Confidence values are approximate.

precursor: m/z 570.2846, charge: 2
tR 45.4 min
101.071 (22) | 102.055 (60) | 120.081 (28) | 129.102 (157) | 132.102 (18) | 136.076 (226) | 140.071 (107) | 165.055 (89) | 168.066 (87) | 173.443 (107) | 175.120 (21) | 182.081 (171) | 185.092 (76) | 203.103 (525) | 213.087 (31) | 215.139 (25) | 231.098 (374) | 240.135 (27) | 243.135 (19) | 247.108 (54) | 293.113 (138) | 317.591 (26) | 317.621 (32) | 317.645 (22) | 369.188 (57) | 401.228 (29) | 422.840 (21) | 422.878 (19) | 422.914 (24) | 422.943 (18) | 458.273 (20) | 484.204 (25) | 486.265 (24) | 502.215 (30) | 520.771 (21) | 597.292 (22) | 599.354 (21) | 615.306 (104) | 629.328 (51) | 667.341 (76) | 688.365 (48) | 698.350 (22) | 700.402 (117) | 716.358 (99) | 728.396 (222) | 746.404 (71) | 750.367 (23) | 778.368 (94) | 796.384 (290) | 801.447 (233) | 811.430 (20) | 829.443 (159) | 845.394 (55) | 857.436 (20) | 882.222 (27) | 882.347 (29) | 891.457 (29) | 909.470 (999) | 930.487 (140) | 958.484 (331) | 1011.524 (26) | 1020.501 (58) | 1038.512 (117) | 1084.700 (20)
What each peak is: imm. E (102.055) | imm. Y (136.076) | y1 (182.081) | a2 (203.103) | b2-H2O (213.087) | internal EL-CO (215.139) | b2 (231.098) | internal EL (243.135) | y2-H2O (293.113) | internal LERS (486.265) | b5 (629.328) | y5 (667.341) | a6 (688.365) | b6-H2O (698.350) | b6 (716.358) | y6-H2O (778.368) | y6 (796.384) | a7 (801.447) | b7-H2O (811.430) | b7 (829.443) | y7-H2O (891.457) | y7 (909.470) | a8 (930.487) | b8 (958.484) | y8-H2O (1020.501) | y8 (1038.512)
Peptide call: TELERSLEY, high
Modifications: none
Elemental formula: C49H78N12O19
Cleavages seen: 8 of 8
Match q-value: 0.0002
Protein match: Dephospho-CoA kinase domain-containing protein (DCAKD, Q8WVC6)
Organism: Homo sapiens

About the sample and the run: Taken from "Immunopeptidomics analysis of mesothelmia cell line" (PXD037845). Species of origin: Homo sapiens. Digestion protocol: none (no protease). For these measurements the instrument was Orbitrap Fusion.